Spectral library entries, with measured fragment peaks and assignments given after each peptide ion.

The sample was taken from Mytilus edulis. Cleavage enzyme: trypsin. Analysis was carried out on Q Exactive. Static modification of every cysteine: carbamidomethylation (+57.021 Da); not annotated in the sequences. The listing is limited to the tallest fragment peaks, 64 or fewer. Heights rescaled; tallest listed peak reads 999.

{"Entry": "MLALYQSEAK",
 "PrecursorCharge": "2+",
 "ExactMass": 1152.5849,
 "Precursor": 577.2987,
 "data": {"84.045": [126, "imm. E-H2O"], "84.081": [302, "imm. K-NH3"], "86.096": [999, "imm. L/I"], "101.071": [115, "imm. Q"], "102.055": [76, "imm. E"], "104.053": [265, "imm. M"], "110.071": 181, "120.080": 506, "129.065": 28, "129.102": [428, "y1-H2O"], "130.086": [104, "y1-NH3"], "133.043": 28, "136.075": [421, "imm. Y"], "143.117": 80, "145.096": 35, "147.112": [189, "y1"], "155.117": 28, "156.076": 35, "157.133": [108, "internal-LA-CO"], "159.076": 32, "169.133": 27, "172.115": 269, "173.128": 74, "175.119": 124, "181.096": 39, "185.127": [93, "internal-LA"], "185.164": 35, "187.143": 67, "191.117": 105, "199.179": 149, "200.138": [84, "y2-H2O"], "201.122": [42, "y2-NH3"], "213.087": 31, "217.136": [778, "a2"], "218.149": [83, "y2"], "219.113": 27, "227.174": 35, "240.096": 76, "244.165": 67, "245.131": [279, "b2"], "249.159": 78, "292.127": [83, "internal-YQ"], "307.140": 30, "316.168": [151, "b3"], "329.181": [30, "y3-H2O"], "345.212": 92, "355.069": 34, "368.154": 34, "434.225": [183, "y4"], "490.190": 27, "508.274": 59, "562.280": [28, "y5"], "665.318": 28, "712.276": 88, "725.346": [232, "y6"], "838.425": [162, "y7"], "878.454": 74, "892.449": [27, "y8-NH3"], "909.468": [308, "y8"], "910.457": 110, "926.404": 97, "939.484": 42, "940.493": 76, "1022.549": [74, "y9"]}}
Confidence: 99%

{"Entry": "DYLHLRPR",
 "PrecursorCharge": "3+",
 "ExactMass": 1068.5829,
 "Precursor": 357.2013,
 "data": {"84.045": 56, "84.081": 92, "85.040": 102, "86.096": [932, "imm. L/I"], "88.039": [546, "a1"], "102.055": 56, "107.049": 79, "110.071": [426, "imm. H"], "112.087": [100, "imm. R-NH3"], "116.070": 55, "120.080": 177, "129.102": 77, "130.086": 60, "133.060": 67, "136.075": [678, "imm. Y"], "146.059": 88, "147.112": 90, "157.108": [65, "y1-H2O"], "157.133": 82, "158.092": [117, "y1-NH3"], "166.061": 96, "175.118": [712, "y1"], "185.055": 118, "188.070": 57, "191.081": 74, "195.039": 61, "197.128": 56, "206.080": 72, "213.050": 58, "223.154": [128, "internal-LH-CO"], "229.129": 76, "230.076": 74, "233.091": 118, "234.123": 84, "244.165": 196, "246.155": 187, "251.102": [742, "a2"], "251.148": [210, "internal-LH"], "253.165": 96, "254.160": [101, "y2-H2O"], "271.180": [116, "y4++"], "272.170": [147, "y2"], "288.097": 75, "309.694": 57, "313.183": 61, "322.186": 431, "330.107": 86, "331.197": [329, "y5-NH3++"], "339.710": [709, "y5++"], "359.238": 255, "387.739": [97, "y6-NH3++"], "396.252": [999, "y6++"], "430.276": 263, "477.784": [108, "y7++"], "482.776": 74, "485.249": 328, "499.332": 56, "500.280": 174, "524.328": [262, "y4-NH3"], "528.276": 403, "541.356": [134, "y4"], "582.265": 211, "635.396": 53, "641.360": 94}}
Confidence: 99%

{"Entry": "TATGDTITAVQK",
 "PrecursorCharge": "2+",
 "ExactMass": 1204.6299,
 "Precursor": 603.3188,
 "data": {"84.045": [350, "imm. Q-NH3"], "84.081": [867, "imm. K-NH3"], "86.096": [712, "imm. L/I"], "101.071": [264, "imm. Q"], "102.055": 274, "104.053": 75, "110.071": 713, "112.075": 74, "127.086": 293, "129.102": [997, "y1-H2O"], "130.086": [671, "y1-NH3"], "136.075": 231, "145.096": [999, "a2"], "147.112": [634, "y1"], "157.096": 82, "159.075": 199, "173.092": [606, "b2"], "175.090": 132, "175.104": 298, "175.118": 260, "183.112": 76, "185.091": 190, "199.070": 77, "199.180": 89, "201.122": 279, "203.101": 160, "217.081": 167, "228.133": 257, "229.117": 184, "257.159": [83, "y2-H2O"], "258.142": [199, "y2-NH3"], "273.133": 186, "274.102": [167, "internal-TGD"], "275.170": [106, "y2"], "301.128": 344, "357.136": 78, "374.238": [105, "y3"], "375.223": 179, "393.055": 471, "445.272": [98, "y4"], "541.262": 196, "546.324": [357, "y5"], "549.269": 85, "558.296": 942, "659.405": [77, "y6"], "660.258": 275, "671.386": 322, "673.289": 215, "677.363": 98, "759.323": 77, "760.451": [171, "y7"], "765.324": 87, "772.429": 301, "786.369": 76, "803.390": 94, "875.470": [79, "y8"], "887.450": 423, "917.424": 88, "932.494": [264, "y9"], "949.423": 96, "978.457": 79, "1002.474": 337, "1004.465": 365, "1033.545": [334, "y10"]}}
Confidence: 90%

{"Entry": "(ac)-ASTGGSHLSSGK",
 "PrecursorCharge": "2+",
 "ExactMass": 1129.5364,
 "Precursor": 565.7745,
 "data": {"84.045": 144, "84.081": [622, "imm. K-NH3"], "86.060": [132, "a1"], "86.097": [133, "imm. L/I"], "101.071": 56, "110.071": [297, "imm. H"], "114.055": [247, "b1"], "116.071": 155, "125.071": 54, "129.102": [616, "y1-H2O"], "130.086": [199, "y1-NH3"], "143.081": 250, "147.112": [224, "y1"], "159.076": [54, "internal-TG"], "159.112": 155, "161.092": [224, "internal-ST-CO"], "171.076": [118, "internal-ST-H2O"], "175.118": 130, "183.076": [183, "b2-H2O"], "186.123": [46, "y2-H2O"], "189.087": [162, "internal-ST"], "201.087": [193, "b2"], "204.134": [309, "y2"], "228.098": 48, "234.145": 46, "238.118": 55, "251.149": [49, "internal-HL"], "256.129": 129, "266.112": 179, "282.119": [56, "internal-GSH"], "284.124": [314, "b3-H2O"], "291.166": [161, "y3"], "314.673": [100, "y6++"], "339.140": [103, "internal-GGSH"], "341.145": [122, "b4-H2O"], "378.198": [499, "y4"], "386.699": [110, "y8++"], "415.211": [349, "y9++"], "424.230": 100, "452.225": 162, "456.728": [109, "y10-H2O++"], "465.735": [333, "y10++"], "482.727": 120, "491.291": 290, "491.739": 119, "492.285": 61, "500.243": [103, "y11-H2O++"], "509.252": [168, "y11++"], "539.256": 175, "553.273": 93, "575.259": 58, "622.258": [47, "b7-H2O"], "628.341": [192, "y6"], "640.284": 148, "698.385": 55, "715.371": [105, "y7"], "769.427": 101, "772.392": [288, "y8"], "811.399": [115, "y9-H2O"], "829.416": [999, "y9"], "874.411": 95, "930.455": [208, "y10"], "965.452": 46, "1017.489": [110, "y11"]}}
Confidence: 99%

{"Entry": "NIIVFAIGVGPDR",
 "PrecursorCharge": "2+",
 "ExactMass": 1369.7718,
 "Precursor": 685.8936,
 "data": {"101.071": 127, "102.055": 114, "110.072": 476, "120.081": [788, "imm. F"], "129.102": 449, "136.076": 567, "147.113": 320, "155.081": [110, "internal-GP"], "155.117": 98, "157.133": 82, "167.054": 84, "171.113": [73, "internal-IG"], "173.092": 113, "173.128": 436, "175.119": [552, "y1"], "183.113": 110, "185.165": 108, "187.144": 85, "199.180": [605, "internal-II-CO"], "200.139": [999, "a2"], "201.087": 146, "201.123": 115, "203.532": 74, "211.106": [96, "b2-NH3"], "215.138": 132, "227.175": [245, "internal-II"], "228.134": [866, "b2"], "242.151": [95, "internal-AIG"], "243.133": 263, "270.108": [90, "internal-GPD"], "330.129": 143, "341.217": [384, "b3"], "357.250": 72, "359.027": 330, "361.027": 150, "361.103": 78, "431.085": 110, "444.219": [134, "y4"], "486.254": 96, "585.803": 94, "600.309": [325, "y6"], "713.385": [295, "y7"], "721.357": 160, "745.404": 94, "784.417": [288, "y8"], "793.430": 106, "848.419": 86, "929.517": 275, "931.496": [763, "y9"], "971.498": 107, "973.512": 90, "1030.571": [605, "y10"], "1042.615": 102, "1143.669": 485, "1144.641": 333}}
Confidence: 99%